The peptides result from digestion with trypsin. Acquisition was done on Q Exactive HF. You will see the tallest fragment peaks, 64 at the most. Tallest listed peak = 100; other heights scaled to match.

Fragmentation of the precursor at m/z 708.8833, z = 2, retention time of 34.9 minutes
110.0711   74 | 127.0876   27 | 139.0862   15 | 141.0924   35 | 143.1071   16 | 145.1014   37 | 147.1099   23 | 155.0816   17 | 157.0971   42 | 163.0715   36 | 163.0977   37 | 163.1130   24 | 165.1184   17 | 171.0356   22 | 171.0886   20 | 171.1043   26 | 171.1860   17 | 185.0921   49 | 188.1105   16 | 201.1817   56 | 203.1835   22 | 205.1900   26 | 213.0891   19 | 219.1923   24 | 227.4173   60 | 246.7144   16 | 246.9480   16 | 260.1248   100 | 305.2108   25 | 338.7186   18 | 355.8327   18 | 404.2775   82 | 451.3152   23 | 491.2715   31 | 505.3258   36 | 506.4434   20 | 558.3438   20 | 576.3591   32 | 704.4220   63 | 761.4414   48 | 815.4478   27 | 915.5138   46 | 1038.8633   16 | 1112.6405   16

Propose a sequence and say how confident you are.
#1 [iTRAQ8plex]-VTAQGPGLEPSG 99%

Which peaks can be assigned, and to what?
260.1248: y3, 404.2775: b1, 704.4220: b4, 761.4414: b5, 915.5138: b7, 505.3258: b2, 163.0715: y2, 576.3591: b3, 305.2108: whole tag, 558.3438: b3-H2O

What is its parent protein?
Filamin A (FLNA, A0A452E7C9), residues 384 to 395; number of other genes with the same peptide: 1.

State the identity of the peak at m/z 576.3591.
m/z: 576.3591 | Ion: b3 | Description: the first 3 residues (VTA), charge 1+

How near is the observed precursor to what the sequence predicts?
With a calculated m/z of 708.8854, the error comes to -3.0 ppm.